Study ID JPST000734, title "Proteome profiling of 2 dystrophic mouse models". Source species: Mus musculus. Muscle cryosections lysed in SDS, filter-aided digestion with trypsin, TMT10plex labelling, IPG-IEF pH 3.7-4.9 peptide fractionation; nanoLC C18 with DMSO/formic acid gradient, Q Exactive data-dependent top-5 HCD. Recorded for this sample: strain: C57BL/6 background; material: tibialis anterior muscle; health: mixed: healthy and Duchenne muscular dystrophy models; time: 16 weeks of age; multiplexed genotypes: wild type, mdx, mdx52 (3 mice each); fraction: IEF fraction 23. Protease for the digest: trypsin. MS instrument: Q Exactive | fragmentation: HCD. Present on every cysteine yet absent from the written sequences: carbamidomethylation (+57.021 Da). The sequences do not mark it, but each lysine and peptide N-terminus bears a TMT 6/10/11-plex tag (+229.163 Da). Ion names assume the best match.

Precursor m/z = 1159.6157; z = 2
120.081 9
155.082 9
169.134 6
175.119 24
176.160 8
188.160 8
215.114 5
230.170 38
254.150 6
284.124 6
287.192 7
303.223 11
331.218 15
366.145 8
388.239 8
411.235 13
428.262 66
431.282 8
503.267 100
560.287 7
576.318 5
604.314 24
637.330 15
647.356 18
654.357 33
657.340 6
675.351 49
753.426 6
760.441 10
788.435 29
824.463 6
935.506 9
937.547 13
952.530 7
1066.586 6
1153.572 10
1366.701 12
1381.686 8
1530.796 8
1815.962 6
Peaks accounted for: {"b3+": 503.267, "y4+": 428.262, "b5+": 675.351, "tag ion": 230.170, "y6+": 654.357, "b6+": 788.435, "y1+": 175.119, "b4+": 604.314, "a5+": 647.356, "y6-NH3+": 637.330, "b1+": 331.218, "y4-NH3+": 411.235, "y9+": 937.547, "y12-NH3+": 1366.701, "a1+": 303.223, "b8+": 1153.572, "a6+": 760.441, "b7+": 935.506, "Imm-F": 120.081, "internal-GP": 155.082, "b2+": 388.239, "b10+": 1381.686, "y13+": 1530.796, "internal-FW[Dioxidation]": 366.145, "y8+": 824.463, "y7+": 753.426, "y16+": 1815.962, "y10+": 1066.586, "internal-GPV": 254.150, "internal-PEG": 284.124, "b5-H2O+": 657.340, "a4+": 576.318}
Proposed peptides: {"TGDTAIFW[Dioxidation]VELAVPEGPVR": "90%"}
Modified residues: dioxidation on W8
Molecular formula: C103[13C]4H165N24[15N]O32
Calculated mass: 2317.2157 Da
Error: +0.5 ppm
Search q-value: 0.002
Protein: Obscurin (Obscn, A2AAJ9)
Protein's organism: Mus musculus
Residues whose order the peaks leave open: P14-E15, G16-V18